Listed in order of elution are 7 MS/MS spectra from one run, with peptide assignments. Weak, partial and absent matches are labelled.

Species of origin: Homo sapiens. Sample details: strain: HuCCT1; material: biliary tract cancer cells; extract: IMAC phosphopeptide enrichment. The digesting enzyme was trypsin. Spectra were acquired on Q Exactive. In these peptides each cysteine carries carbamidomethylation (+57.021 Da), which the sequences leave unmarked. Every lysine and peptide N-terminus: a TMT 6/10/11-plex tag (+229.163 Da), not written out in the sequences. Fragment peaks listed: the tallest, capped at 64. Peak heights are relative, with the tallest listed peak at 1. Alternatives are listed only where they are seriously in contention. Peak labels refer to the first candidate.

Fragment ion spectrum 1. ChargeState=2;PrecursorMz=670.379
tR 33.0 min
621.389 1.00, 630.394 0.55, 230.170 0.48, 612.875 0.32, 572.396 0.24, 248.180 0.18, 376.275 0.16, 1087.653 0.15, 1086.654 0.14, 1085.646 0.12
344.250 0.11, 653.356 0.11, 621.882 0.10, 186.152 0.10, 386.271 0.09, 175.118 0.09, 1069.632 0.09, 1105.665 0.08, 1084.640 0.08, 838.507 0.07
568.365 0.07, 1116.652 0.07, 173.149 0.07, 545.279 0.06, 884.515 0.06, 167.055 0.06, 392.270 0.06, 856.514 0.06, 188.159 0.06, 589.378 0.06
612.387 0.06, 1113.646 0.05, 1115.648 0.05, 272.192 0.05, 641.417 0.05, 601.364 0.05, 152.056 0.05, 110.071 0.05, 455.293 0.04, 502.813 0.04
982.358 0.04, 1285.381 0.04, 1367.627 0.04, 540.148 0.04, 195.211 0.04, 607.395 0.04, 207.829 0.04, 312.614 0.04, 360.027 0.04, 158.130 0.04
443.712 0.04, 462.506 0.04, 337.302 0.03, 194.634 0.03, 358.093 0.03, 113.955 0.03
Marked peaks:
* 376.275 = y(1) +K
* 572.396 = y(3) +PV
* 386.271 = b(1) +R
* 601.364 = b(3) +SQ
* 641.417 = y(4)-H3PO4
* 856.514 = y(6)-H3PO4
* 455.293 = b(2)-H2O
* 621.389 = prec-H3PO4²⁺
* 230.170 = intact tag
Likeliest peptide: RSQS[Phospho]PVK
Estimated confidence: 85%
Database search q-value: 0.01

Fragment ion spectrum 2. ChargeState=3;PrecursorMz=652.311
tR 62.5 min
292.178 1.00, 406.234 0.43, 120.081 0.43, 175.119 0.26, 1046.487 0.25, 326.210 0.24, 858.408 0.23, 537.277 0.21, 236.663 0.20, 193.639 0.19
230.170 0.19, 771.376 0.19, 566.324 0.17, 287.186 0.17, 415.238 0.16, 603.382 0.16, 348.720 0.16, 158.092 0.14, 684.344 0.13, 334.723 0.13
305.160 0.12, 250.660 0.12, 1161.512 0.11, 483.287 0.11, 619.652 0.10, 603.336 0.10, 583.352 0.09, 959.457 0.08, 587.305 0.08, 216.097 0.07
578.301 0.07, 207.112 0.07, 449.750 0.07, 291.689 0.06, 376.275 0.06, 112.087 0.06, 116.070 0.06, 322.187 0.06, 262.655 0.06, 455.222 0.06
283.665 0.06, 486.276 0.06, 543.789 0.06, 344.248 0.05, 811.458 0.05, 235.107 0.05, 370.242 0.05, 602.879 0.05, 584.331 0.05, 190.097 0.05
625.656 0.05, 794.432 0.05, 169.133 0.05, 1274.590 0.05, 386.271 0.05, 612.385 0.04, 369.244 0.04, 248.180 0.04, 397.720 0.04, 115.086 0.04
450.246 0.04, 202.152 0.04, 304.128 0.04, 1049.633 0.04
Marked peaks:
* 175.119 = y(1) +R
* 322.187 = y(2) +F
* 450.246 = y(3) +Q
* 537.277 = y(4) +S
* 684.344 = y(5) +F
* 771.376 = y(6) +S
* 858.408 = y(7) +S
* 959.457 = y(8) +T
* 1046.487 = y(9) +S
* 1161.512 = y(10) +D
* 1274.590 = y(11) +I
* 386.271 = b(1) +R
* 193.639 = b(1)²⁺
* 250.660 = b(2)²⁺ +N
* 455.222 = b(5)²⁺ +T[Phospho]ID
* 158.092 = y(1)-NH3
* 305.160 = y(2)-NH3
* 483.287 = b(2)-NH3
* 583.352 = b(3)-H3PO4
* 292.178 = b(3)-H3PO4²⁺
* 348.720 = b(4)-H3PO4²⁺
* 811.458 = b(5)-H3PO4
* 406.234 = b(5)-H3PO4²⁺
* 449.750 = b(6)-H3PO4²⁺
* 543.789 = b(8)-H3PO4²⁺
* 587.305 = b(9)-H3PO4²⁺
* 619.652 = prec-H3PO4³⁺
* 207.112 = internal SF-CO
* 216.097 = internal SQ
* 235.107 = internal SF
* 112.087 = imm. R-NH3
* 120.081 = imm. F
* 230.170 = intact tag
Likeliest peptide: RNT[Phospho]IDSTSSFSQFR
Estimated confidence: 99%
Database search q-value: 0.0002

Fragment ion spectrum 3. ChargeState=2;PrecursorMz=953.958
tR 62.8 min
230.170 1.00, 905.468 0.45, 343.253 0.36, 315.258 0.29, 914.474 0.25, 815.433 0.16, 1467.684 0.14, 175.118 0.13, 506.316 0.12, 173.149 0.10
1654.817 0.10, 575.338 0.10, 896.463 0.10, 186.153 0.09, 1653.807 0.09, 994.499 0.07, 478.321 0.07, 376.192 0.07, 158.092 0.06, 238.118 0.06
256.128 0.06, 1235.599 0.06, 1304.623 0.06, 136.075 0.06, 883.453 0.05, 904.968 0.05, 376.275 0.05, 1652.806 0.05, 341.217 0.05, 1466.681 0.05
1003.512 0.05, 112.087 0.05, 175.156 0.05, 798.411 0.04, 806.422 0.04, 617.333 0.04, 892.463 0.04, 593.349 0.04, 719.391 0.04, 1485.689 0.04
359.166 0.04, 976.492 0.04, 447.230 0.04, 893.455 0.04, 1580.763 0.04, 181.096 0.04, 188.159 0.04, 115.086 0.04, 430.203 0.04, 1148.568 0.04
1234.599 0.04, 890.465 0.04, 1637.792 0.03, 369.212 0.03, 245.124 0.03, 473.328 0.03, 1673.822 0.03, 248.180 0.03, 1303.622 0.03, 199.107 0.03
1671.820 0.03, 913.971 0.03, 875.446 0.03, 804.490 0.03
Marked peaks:
* 175.118 = y(1) +R
* 376.192 = y(4) +GGS
* 447.230 = y(5) +A
* 617.333 = y(7) +GL
* 815.433 = y(9) +PT
* 1003.512 = y(11) +ST
* 1234.599 = y(14) +SGS
* 343.253 = b(1) +L
* 506.316 = b(2) +Y
* 158.092 = y(1)-NH3
* 245.124 = y(2)-NH3
* 359.166 = y(4)-NH3
* 430.203 = y(5)-NH3
* 798.411 = y(9)-NH3
* 1303.622 = y(15)-H3PO4
* 1466.681 = y(16)-H3PO4
* 575.338 = b(3)-H3PO4
* 719.391 = b(5)-H3PO4
* 806.422 = b(6)-H3PO4
* 893.455 = b(7)-H3PO4
* 994.499 = b(8)-H3PO4
* 315.258 = a(1)
* 478.321 = a(2)
* 904.968 = prec-H3PO4²⁺
* 238.118 = internal PTG-H2O
* 256.128 = internal PTG
* 369.212 = internal PTGL
* 112.087 = imm. R-NH3
* 136.075 = imm. Y
* 230.170 = intact tag
Likeliest peptide: LYS[Phospho]SGSSTPTGLAGGSR
Estimated confidence: 55%
Other contenders: LYSSGS[Phospho]STPTGLAGGSR, 25%; LYSS[Phospho]GSSTPTGLAGGSR, 20%

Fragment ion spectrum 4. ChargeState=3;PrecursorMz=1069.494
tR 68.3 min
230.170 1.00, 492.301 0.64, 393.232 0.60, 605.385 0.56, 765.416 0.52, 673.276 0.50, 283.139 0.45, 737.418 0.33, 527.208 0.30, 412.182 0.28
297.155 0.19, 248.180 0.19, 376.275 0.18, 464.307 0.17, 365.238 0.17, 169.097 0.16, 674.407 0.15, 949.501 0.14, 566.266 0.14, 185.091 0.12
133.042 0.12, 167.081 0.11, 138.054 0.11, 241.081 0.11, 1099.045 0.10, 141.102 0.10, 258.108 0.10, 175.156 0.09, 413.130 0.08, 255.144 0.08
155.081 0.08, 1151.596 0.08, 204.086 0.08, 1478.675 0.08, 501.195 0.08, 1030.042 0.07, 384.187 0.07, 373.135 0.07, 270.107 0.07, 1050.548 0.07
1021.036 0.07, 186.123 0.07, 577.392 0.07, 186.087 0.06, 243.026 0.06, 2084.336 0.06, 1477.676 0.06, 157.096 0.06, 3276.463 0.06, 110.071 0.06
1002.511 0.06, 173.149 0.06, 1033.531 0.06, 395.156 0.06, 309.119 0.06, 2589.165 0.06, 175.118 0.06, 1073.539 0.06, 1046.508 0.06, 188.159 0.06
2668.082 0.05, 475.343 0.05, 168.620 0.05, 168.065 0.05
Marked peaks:
* 673.276 = y(7)
* 393.232 = b(1) +Y
* 492.301 = b(2) +V
* 605.385 = b(3) +L
* 765.416 = b(4) +C
* 949.501 = b(6) +PS
* 1050.548 = b(7) +T
* 1151.596 = b(8) +T
* 373.135 = y(4)-H2O
* 501.195 = y(5)-H2O
* 1477.676 = y(16)-H3PO4
* 1099.045 = b(19)-H3PO4²⁺
* 365.238 = a(1)
* 464.307 = a(2)
* 577.392 = a(3)
* 737.418 = a(4)
* 283.139 = internal PGQ
* 297.155 = internal PAQ
* 384.187 = internal SPAQ
* 412.182 = internal QPAD
* 527.208 = internal PGQED
* 133.042 = imm. C(cam)
* 230.170 = intact tag
* 1478.675 = y(16)-H3PO4+i
Likeliest peptide: YVLCPSTTPSPAQPADRGS[Phospho]PAAPGQEDGA
Estimated confidence: 65%
Other contenders: YVLCPSTTPS[Phospho]PAQPADRGSPAAPGQEDGA, 20%

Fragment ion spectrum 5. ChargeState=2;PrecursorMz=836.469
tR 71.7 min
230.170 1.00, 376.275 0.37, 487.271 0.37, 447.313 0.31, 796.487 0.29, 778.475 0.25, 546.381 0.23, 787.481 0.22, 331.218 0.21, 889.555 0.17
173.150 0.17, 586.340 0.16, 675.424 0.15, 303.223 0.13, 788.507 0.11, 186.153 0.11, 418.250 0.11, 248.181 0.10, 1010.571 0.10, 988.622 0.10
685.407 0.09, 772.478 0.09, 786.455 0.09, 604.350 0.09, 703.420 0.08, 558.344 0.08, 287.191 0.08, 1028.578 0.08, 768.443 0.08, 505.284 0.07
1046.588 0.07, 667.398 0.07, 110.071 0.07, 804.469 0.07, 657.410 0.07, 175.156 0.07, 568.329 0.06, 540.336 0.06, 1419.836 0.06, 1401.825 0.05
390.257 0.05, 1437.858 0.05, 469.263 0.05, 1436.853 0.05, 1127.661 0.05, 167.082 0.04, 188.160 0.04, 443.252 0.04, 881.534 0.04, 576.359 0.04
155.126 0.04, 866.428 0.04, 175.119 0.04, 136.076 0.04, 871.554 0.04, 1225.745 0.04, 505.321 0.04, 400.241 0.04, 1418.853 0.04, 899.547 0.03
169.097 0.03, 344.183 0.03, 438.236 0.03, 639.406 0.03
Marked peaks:
* 376.275 = y(1) +K
* 447.313 = y(2) +A
* 546.381 = y(3) +V
* 675.424 = y(4) +E
* 788.507 = y(5) +L
* 889.555 = y(6) +T
* 988.622 = y(7) +V
* 331.218 = b(1) +T
* 418.250 = b(2) +S
* 657.410 = y(4)-H2O
* 400.241 = b(2)-H2O
* 487.271 = b(3)-H3PO4
* 586.340 = b(4)-H3PO4
* 685.407 = b(5)-H3PO4
* 786.455 = b(6)-H3PO4
* 866.428 = b(6)-H2O
* 899.547 = b(7)-H3PO4
* 1028.578 = b(8)-H3PO4
* 303.223 = a(1)
* 390.257 = a(2)
* 787.481 = prec-H3PO4²⁺
* 344.183 = internal TLE
* 443.252 = internal VTLE
* 230.170 = intact tag
Likeliest peptide: TSS[Phospho]VVTLEVAK
Estimated confidence: 90%
Other contenders: TSSVVT[Phospho]LEVAK, 10%

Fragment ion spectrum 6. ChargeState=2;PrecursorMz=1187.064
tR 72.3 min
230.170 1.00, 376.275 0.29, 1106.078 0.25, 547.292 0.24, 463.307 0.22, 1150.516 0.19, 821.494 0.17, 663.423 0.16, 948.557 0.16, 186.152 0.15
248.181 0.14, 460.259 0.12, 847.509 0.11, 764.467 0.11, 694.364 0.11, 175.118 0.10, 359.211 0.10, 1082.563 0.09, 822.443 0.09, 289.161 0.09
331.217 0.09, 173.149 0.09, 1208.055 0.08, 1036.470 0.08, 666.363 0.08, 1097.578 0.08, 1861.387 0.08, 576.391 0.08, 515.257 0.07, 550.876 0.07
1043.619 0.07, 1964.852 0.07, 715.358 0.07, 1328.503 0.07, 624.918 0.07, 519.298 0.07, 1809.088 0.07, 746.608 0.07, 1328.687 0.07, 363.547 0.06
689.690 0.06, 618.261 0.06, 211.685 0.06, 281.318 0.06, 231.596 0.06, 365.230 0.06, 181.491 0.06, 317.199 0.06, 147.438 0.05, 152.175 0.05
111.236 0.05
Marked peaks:
* 376.275 = y(1) +K
* 463.307 = y(2) +S
* 576.391 = y(3) +L
* 663.423 = y(4) +S
* 764.467 = y(5) +T
* 359.211 = b(1) +E
* 460.259 = b(2) +T
* 547.292 = b(3) +S
* 694.364 = b(4) +F
* 847.509 = y(6)-CH4SO
* 948.557 = y(7)-CH4SO
* 1036.470 = b(8)-H3PO4
* 1150.516 = b(9)-H3PO4
* 331.217 = a(1)
* 519.298 = a(3)
* 666.363 = a(4)
* 230.170 = intact tag
Likeliest peptide: ETSFGS[Phospho]SENITM[Oxidation]TSLSK
Estimated confidence: 55%
Other contenders: ETSFGSS[Phospho]ENITM[Oxidation]TSLSK, 35%; ETSFGSSENIT[Phospho]M[Oxidation]TSLSK, 10%

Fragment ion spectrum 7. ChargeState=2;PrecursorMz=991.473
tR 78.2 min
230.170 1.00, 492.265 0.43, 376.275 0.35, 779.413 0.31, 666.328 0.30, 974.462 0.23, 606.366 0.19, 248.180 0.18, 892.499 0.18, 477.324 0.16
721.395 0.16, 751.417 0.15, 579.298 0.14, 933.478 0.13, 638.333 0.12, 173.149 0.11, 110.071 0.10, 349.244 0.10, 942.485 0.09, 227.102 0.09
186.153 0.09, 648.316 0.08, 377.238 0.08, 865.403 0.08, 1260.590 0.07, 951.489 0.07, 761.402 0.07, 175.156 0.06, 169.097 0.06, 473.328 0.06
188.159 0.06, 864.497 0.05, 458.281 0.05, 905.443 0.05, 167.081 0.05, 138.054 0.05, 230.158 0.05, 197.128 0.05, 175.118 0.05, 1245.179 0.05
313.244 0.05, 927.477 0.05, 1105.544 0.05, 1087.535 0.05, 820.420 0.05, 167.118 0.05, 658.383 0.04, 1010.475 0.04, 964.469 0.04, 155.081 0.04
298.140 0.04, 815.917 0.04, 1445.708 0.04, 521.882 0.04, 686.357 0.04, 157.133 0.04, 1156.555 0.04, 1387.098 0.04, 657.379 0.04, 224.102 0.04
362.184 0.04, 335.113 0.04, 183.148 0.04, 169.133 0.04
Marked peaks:
* 376.275 = y(1) +K
* 477.324 = y(2) +T
* 606.366 = y(3) +E
* 721.395 = y(4) +D
* 377.238 = b(1) +F
* 492.265 = b(2) +D
* 579.298 = b(3) +S
* 666.328 = b(4) +S
* 779.413 = b(5) +L
* 892.499 = b(6) +L
* 905.443 = y(6)-H3PO4
* 648.316 = b(4)-H2O
* 761.402 = b(5)-H2O
* 349.244 = a(1)
* 638.333 = a(4)
* 751.417 = a(5)
* 864.497 = a(6)
* 942.485 = prec-H3PO4²⁺
* 230.170 = intact tag
Likeliest peptide: FDSSLLSS[Phospho]DDETK
Estimated confidence: 80%
Other contenders: FDSSLLS[Phospho]SDDETK, 15%